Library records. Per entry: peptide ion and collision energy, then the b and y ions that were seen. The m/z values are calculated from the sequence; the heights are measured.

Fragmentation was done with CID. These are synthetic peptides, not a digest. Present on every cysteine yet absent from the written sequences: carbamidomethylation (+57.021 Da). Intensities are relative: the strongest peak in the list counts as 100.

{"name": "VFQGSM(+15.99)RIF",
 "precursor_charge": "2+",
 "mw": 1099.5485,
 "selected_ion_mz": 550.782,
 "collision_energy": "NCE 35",
 "mass": [166.0863, 247.1441, 279.1703, 375.2027, 411.7000, 427.7131, 432.2242, 435.2714, 468.2420, 501.2473, 519.2562, 582.3068, 666.2916, 669.3389, 726.3604, 822.3927, 854.4189, 935.4767],
 "h": [9, 6, 3, 7, 5, 18, 4, 5, 100, 12, 25, 2, 3, 7, 21, 4, 10, 15],
 "assignment": ["y(1)", "b(2)", "y(2)", "b(3)", "b(7)^2", "y(7)^2", "b(4)", "y(3)", "b(8)^2", "y(8)^2", "b(5)", "y(4)", "b(6)", "y(5)", "y(6)", "b(7)", "y(7)", "b(8)"]}

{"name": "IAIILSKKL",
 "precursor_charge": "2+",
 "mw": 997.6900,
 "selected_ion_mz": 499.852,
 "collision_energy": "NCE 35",
 "mass": [185.1284, 260.1969, 298.2125, 351.2496, 370.2574, 388.2918, 407.7917, 411.2966, 434.3049, 443.3102, 475.3239, 524.3807, 588.4079, 611.4127, 701.4920, 739.5076, 814.5760, 867.6026, 885.6132],
 "h": [12, 10, 16, 6, 4, 4, 35, 15, 34, 100, 14, 5, 20, 3, 20, 3, 11, 9, 16],
 "assignment": ["b(2)", "y(2)", "b(3)", "y(6)^2", "b(7)^2", "y(3)", "y(7)^2", "b(4)", "b(8)^2", "y(8)^2", "y(4)", "b(5)", "y(5)", "b(6)", "y(6)", "b(7)", "y(7)", "b(8)", "y(8)"]}

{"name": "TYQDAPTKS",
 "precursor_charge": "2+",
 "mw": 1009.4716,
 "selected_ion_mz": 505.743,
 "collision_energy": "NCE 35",
 "mass": [216.6263, 234.1448, 265.1183, 335.1925, 373.6876, 393.1768, 432.2453, 453.2218, 455.2193, 579.2409, 618.3093, 676.2937, 746.3679, 777.3414, 905.4363],
 "h": [2, 5, 32, 3, 15, 8, 36, 30, 5, 30, 27, 3, 100, 10, 4],
 "assignment": ["y(4)^2", "y(2)", "b(2)", "y(3)", "y(7)^2", "b(3)", "y(4)", "b(8)^2", "y(8)^2", "b(5)", "y(6)", "b(6)", "y(7)", "b(7)", "b(8)"]}

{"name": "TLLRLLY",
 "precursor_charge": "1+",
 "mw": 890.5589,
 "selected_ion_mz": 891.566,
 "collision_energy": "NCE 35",
 "mass": [295.1652, 328.2231, 408.2493, 484.3242, 564.3504, 597.4083, 677.4344, 710.4923, 790.5186],
 "h": [2, 11, 6, 77, 9, 32, 12, 100, 2],
 "assignment": ["y(2)", "b(3)", "y(3)", "b(4)", "y(4)", "b(5)", "y(5)", "b(6)", "y(6)"]}

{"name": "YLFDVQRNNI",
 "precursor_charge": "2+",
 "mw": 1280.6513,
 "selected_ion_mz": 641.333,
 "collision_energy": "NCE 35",
 "mass": [246.1448, 277.1547, 424.2231, 429.7250, 503.2592, 516.2889, 539.2500, 559.8013, 575.7856, 743.4158, 766.3770, 858.4428, 922.4781, 1005.5112, 1036.5210],
 "h": [9, 27, 18, 18, 45, 64, 45, 27, 100, 27, 18, 36, 27, 64, 18],
 "assignment": ["y(2)", "b(2)", "b(3)", "y(7)^2", "y(8)^2", "y(4)", "b(4)", "y(9)^2", "b(9)^2", "y(6)", "b(6)", "y(7)", "b(7)", "y(8)", "b(8)"]}

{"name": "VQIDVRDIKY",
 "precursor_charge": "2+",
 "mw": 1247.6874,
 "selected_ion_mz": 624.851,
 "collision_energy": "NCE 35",
 "mass": [182.0812, 228.1343, 310.1761, 341.2183, 397.2320, 413.7245, 423.2602, 456.2453, 470.2665, 511.2875, 534.3140, 538.2871, 555.3137, 575.3168, 694.3882, 711.4148, 793.4567, 826.4418, 908.4836, 939.5258, 1021.5677, 1067.6207],
 "h": [1, 35, 17, 7, 3, 3, 44, 15, 1, 13, 26, 6, 2, 11, 9, 5, 36, 100, 26, 69, 42, 5],
 "assignment": ["y(1)", "b(2)", "y(2)", "b(3)", "y(6)^2", "b(7)^2", "y(3)", "b(4)", "b(8)^2", "y(8)^2", "b(9)^2", "y(4)", "b(5)", "y(9)^2", "y(5)", "b(6)", "y(6)", "b(7)", "y(7)", "b(8)", "y(8)", "b(9)"]}

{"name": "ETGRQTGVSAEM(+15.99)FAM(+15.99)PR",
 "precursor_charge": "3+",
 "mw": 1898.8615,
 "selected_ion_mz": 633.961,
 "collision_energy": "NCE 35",
 "mass": [272.1717, 288.1190, 319.1600, 392.6777, 415.2118, 419.2071, 444.2201, 457.1989, 458.7278, 490.2442, 492.7175, 494.2463, 536.2335, 558.7676, 572.2787, 585.7678, 614.2784, 673.3264, 705.8195, 728.8316, 730.3478, 741.3381, 784.3480, 806.8821, 814.8558, 829.4163, 835.3929, 863.3822, 913.3906, 916.4483, 984.4277, 987.4854, 1071.4598, 1116.5280, 1227.5497],
 "h": [49, 2, 2, 7, 4, 33, 4, 8, 3, 29, 6, 5, 18, 15, 3, 3, 8, 4, 16, 3, 3, 35, 20, 13, 100, 16, 5, 2, 11, 4, 3, 5, 6, 3, 1],
 "assignment": ["y(2)", "b(3)", "y(5)^2", "y(6)^2", "b(8)^2", "y(3)", "b(4)", "y(7)^2", "b(9)^2", "y(4)", "y(8)^2", "b(10)^2", "y(9)^2", "b(11)^2", "b(5)", "y(10)^2", "y(11)^2", "b(6)", "b(13)^2", "y(13)^2", "b(7)", "b(14)^2", "y(6)", "y(14)^2", "b(15)^2", "b(8)", "y(15)^2", "b(16)^2", "y(7)", "b(9)", "y(8)", "b(10)", "y(9)", "b(11)", "y(11)"]}

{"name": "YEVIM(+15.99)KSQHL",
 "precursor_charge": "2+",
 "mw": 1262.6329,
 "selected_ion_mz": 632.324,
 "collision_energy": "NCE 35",
 "mass": [269.1608, 293.1132, 380.1945, 392.1816, 397.2194, 434.2177, 436.7366, 484.2514, 486.2708, 505.2657, 550.7921, 566.7764, 612.3464, 652.3011, 759.3818, 780.3961, 867.4280, 872.4658, 971.5342, 995.4866, 1132.5455],
 "h": [23, 72, 10, 48, 5, 2, 12, 39, 100, 11, 13, 94, 31, 6, 61, 16, 6, 56, 29, 24, 2],
 "assignment": ["y(2)", "b(2)", "y(6)^2", "b(3)", "y(3)", "b(7)^2", "y(7)^2", "y(4)", "y(8)^2", "b(4)", "y(9)^2", "b(9)^2", "y(5)", "b(5)", "y(6)", "b(6)", "b(7)", "y(7)", "y(8)", "b(8)", "b(9)"]}

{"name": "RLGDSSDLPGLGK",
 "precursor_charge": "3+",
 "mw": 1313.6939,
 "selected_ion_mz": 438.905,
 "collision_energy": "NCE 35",
 "mass": [147.1128, 204.1343, 236.1499, 265.1401, 292.6920, 308.6561, 317.2183, 350.2054, 366.1696, 374.2398, 393.7214, 422.7116, 442.2408, 471.2926, 529.2729, 556.2908, 584.3766, 616.3049, 699.4036, 731.3318, 844.4159],
 "h": [1, 5, 26, 3, 8, 9, 2, 11, 15, 5, 10, 100, 1, 84, 5, 15, 14, 8, 16, 19, 9],
 "assignment": ["y(1)", "y(2)", "y(5)^2", "b(5)^2", "y(6)^2", "b(6)^2", "y(3)", "y(7)^2", "b(7)^2", "y(4)", "y(8)^2", "b(8)^2", "b(4)", "y(5)", "b(5)", "b(11)^2", "y(6)", "b(6)", "y(7)", "b(7)", "b(8)"]}

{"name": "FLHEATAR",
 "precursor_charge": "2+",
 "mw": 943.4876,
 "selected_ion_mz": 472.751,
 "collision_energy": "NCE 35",
 "mass": [261.1598, 342.6748, 347.2037, 398.2187, 399.2169, 418.2408, 527.2612, 547.2834, 598.2984, 684.3423],
 "h": [3, 100, 3, 12, 8, 11, 4, 20, 1, 17],
 "assignment": ["b(2)", "y(6)^2", "y(3)", "b(3)", "y(7)^2", "y(4)", "b(4)", "y(5)", "b(5)", "y(6)"]}